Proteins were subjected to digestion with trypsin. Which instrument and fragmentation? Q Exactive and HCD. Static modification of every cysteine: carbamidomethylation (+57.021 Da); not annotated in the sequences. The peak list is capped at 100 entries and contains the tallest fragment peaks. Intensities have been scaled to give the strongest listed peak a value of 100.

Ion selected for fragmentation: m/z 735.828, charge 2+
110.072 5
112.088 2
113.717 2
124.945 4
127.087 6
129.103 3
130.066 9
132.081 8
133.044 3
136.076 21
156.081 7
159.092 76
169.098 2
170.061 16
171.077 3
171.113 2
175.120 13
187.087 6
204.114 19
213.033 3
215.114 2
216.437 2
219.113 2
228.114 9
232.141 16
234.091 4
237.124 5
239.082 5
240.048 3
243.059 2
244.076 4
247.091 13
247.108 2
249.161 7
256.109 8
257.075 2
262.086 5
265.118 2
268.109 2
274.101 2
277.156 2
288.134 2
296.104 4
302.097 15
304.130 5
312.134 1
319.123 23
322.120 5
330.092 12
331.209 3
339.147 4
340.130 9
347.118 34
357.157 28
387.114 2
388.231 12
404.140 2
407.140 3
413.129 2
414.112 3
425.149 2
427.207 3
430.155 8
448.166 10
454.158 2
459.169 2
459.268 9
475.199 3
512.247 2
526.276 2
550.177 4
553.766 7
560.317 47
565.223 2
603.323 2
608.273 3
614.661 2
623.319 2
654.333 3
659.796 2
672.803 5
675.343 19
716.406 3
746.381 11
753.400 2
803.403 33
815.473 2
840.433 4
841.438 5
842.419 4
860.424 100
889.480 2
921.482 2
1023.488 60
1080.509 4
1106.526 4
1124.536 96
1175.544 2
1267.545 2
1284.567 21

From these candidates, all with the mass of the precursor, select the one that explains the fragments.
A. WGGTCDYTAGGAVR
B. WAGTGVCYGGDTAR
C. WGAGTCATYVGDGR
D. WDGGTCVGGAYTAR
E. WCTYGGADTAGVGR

E.

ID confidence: very strong, 99%
Fragment assignments: 112.09 (imm(R-NH3)); 133.04 (imm(C(cam))); 136.08 (imm(Y)); 159.09 (imm(W)); 175.12 (y1); 215.11 (y2-NH3); 232.14 (y2); 234.09 (int. CT-CO); 237.12 (int. TY-CO); 244.08 (int. CT-H2O); 247.11 (int. TY-H2O); 262.09 (int. CT); 265.12 (int. TY); 319.12 (a2); 331.21 (y3); 347.12 (b2); 388.23 (y4); 407.14 (int. CTY-H2O); 425.15 (int. CTY); 430.16 (b3-H2O); 448.17 (b3); 459.27 (y5); 512.25 (y11++); 553.77 (y12-H2O++); 560.32 (y6); 675.34 (y7); 746.38 (y8); 803.40 (y9); 842.42 (y10-H2O); 860.42 (y10); 1023.49 (y11); 1106.53 (y12-H2O); 1124.54 (y12); 1267.55 (y13-NH3); 1284.57 (y13)